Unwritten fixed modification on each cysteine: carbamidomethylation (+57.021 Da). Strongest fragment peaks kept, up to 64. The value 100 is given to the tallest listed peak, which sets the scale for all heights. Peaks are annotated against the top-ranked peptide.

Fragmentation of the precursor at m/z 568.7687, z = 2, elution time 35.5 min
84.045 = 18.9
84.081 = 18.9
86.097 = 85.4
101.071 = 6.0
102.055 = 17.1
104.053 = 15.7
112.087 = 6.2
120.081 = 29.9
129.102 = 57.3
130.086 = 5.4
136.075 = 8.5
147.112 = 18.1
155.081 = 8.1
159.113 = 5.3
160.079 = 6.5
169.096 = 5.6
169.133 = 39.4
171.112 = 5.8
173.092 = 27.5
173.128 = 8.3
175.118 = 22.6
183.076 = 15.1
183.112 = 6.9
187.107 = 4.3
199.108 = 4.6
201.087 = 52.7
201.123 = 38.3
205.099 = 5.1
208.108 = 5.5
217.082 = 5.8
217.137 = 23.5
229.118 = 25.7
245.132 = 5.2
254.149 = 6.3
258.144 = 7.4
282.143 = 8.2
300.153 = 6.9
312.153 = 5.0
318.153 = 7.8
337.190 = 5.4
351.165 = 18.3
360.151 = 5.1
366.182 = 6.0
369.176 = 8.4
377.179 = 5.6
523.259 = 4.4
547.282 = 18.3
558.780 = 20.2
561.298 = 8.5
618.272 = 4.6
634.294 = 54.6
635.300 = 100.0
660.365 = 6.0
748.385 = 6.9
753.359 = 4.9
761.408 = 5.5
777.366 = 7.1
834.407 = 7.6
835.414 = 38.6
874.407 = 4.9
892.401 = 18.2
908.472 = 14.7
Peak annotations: {"y1": 175.118, "y3": 377.179, "y5": 547.282, "y7": 777.366, "y8": 892.401, "b2": 245.132, "y3-NH3": 360.151, "a2": 217.137, "internal-GLS": 258.144, "internal-EGL-H2O": 282.143, "internal-EGL": 300.153, "immonium E-H2O": 84.045, "immonium L/I": 86.097, "immonium E": 102.055, "immonium M": 104.053, "immonium R-NH3": 112.087}
Rank 1: LMDTEGLSDR 95%
Chemical formula: C45H77N13O19S
Explained intensity: 27%
Protein: Sugar phosphate transporter domain-containing protein (PANT1444_LOCUS14449, A0A7S0HSB8)
Order taken from the database: L1-M2, T4-E5, G6-L7, S8-D9

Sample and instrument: Organism: Phaeocystis antarctica. Digested with trypsin. Acquisition was done on Q Exactive.